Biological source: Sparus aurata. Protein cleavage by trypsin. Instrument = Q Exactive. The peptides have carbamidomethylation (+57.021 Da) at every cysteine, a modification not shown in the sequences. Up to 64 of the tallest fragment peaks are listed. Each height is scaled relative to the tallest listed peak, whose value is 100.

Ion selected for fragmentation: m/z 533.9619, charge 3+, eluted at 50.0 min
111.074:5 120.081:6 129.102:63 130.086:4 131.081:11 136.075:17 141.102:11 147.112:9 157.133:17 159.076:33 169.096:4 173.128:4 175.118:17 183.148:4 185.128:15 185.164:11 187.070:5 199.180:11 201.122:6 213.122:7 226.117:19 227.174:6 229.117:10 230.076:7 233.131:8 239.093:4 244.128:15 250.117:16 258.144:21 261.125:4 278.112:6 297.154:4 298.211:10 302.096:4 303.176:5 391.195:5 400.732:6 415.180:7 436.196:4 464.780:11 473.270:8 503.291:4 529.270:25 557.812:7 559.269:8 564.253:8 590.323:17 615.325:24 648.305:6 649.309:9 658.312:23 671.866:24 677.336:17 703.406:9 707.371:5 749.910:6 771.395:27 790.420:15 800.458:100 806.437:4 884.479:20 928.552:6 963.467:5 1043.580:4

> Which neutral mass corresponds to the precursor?
1598.864 Da = 3 × (m/z − 1.00728).

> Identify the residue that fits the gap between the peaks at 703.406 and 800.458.
The gap equals 97.052 and corresponds to proline (P), which has a residue mass of 97.053.

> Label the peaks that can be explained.
175.118: y1+; 503.291: y4+; 590.323: y5+; 703.406: y6+; 800.458: y7+; 400.732: y7++; 928.552: y8+; 464.780: y8++; 1043.580: y9+; 557.812: y10++; 615.325: y11++; 671.866: y12++; 749.910: y14++; 159.076: b2+; 258.144: b3+; 131.081: a2+; 302.096: int(DAD); 415.180: int(IDAD)

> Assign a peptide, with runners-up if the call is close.
TGVIDADKPISTQVR
Probability correct: 0.99

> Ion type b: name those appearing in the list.
b2 and b3.

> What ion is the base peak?
m/z 800.458, ion y7+, the last 7 residues (PISTQVR), charge 1+.